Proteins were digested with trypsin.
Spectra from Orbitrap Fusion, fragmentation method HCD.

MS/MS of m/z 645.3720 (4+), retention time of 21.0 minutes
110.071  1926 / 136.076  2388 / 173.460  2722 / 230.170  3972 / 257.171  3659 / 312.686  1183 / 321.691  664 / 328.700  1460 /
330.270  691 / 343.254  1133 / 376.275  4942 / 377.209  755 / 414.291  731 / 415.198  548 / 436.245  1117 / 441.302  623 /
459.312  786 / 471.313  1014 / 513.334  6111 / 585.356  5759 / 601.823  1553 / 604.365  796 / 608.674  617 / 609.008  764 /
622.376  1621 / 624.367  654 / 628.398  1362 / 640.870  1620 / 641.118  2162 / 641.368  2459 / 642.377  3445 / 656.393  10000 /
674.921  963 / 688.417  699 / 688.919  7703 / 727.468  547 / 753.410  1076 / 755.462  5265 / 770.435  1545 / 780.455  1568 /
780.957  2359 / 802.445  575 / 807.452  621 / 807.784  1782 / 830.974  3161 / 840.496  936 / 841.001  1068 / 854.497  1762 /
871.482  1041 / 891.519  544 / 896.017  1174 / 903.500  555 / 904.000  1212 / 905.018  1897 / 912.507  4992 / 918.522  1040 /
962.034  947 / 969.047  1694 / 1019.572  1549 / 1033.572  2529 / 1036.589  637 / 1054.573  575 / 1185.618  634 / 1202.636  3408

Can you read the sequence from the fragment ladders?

Taking the precursor at m/z 645.3720 with its charge of 4+, we get a neutral mass of 2577.459 Da.

The y ladder begins at 19.018 (water plus a proton) and is read from the C-terminus:
y1 376.275: +357.257 = K(+229.16)
y2 513.334: +137.059 = H
y3 642.377: +129.043 = E
y4 770.435: +128.058 = Q
y5 871.482: +101.047 = T
y? 1202.636: +331.154 = residues left unassigned
From the final y ion to the whole peptide (MH+): 1375.83 = residues left unassigned

b series, reading in from the N-terminus, initial value a proton (1.007):
b1 343.254: +342.247 = L/I with the terminal +229.16
b2 414.291: +71.037 = A
b3 471.313: +57.022 = G
b4 585.356: +114.043 = N
b5 656.393: +71.037 = A
b6 755.462: +99.069 = V
b7 918.522: +163.060 = Y
b8 1019.572: +101.050 = T

Given the precursor mass, the b ion at 1019.572 and the y ion at 1202.636 break bonds that are 357.27 apart: K(+229.16)

Sequence with mass gaps: [TMT6plex]-LAGNAVYTK[TMT6plex][gap 331.154]TQEHK[TMT6plex]. L stands for leucine or isoleucine, which have the same mass.

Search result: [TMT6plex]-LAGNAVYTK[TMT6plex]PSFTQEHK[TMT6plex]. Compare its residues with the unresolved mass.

331.154 Da is PSF, whose residues add up to 331.153.
Total: 2577.452 Da calculated, 2577.459 Da from the precursor.

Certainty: 99%
Assigned peaks: immonium H (110.071); immonium Y (136.076); intact tag (230.170); y2(2+) (257.171); y3-H2O(2+) (312.686); y3(2+) (321.691); b1 (343.254); y1 (376.275); y4-NH3(2+) (377.209); b2 (414.291); y5(2+) (436.245); internal-TK[TMT6plex]-H2O (441.302); internal-TK[TMT6plex] (459.312); b3 (471.313); y2 (513.334); b4 (585.356); y8(2+) (601.823); internal-YTK[TMT6plex]-H2O (604.365); y11(3+) (608.674); y11(3+) isotope (609.008); internal-YTK[TMT6plex] (622.376); y3-H2O (624.367); a5 (628.398); p-H2O(4+) (640.870); p-NH3(4+) (641.118); p-NH3(4+) isotope (641.368); y3 (642.377); b5 (656.393); b9(2+) (688.919); a6 (727.468); y4-NH3 (753.410); b6 (755.462); y4 (770.435); y9(2+) (780.455); b11(2+) (780.957); y10(2+) (830.974); b12(2+) (854.497); y5 (871.482); b13-H2O(2+) (896.017); y11-H2O(2+) (903.500); y11-NH3(2+) (904.000); b13(2+) (905.018); y11(2+) (912.507); b7 (918.522); y12(2+) (962.034); b14(2+) (969.047); b8 (1019.572); b15(2+) (1033.572); y14(2+) (1054.573); y8-NH3 (1185.618); y8 (1202.636)